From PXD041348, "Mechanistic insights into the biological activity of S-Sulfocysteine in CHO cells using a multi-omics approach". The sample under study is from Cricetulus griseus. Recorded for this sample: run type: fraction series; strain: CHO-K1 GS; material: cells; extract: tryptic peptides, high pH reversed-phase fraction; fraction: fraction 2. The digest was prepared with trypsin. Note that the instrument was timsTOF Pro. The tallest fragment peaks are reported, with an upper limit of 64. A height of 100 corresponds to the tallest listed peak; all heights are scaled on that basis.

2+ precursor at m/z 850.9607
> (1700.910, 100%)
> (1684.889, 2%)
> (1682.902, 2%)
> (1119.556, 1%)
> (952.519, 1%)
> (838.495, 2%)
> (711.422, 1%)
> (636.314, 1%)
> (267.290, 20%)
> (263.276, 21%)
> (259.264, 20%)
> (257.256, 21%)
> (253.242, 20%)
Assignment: (tmtpro)-ESDLNGAQMK(tmtpro)
Confidence: 0.90
Theoretical neutral mass: 1699.9060 Da | Bond coverage: 3 of 9 | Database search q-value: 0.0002
Fragment ions: 636.314 b3 | 952.519 y6 | 1119.556 b8 | 1700.910 precursor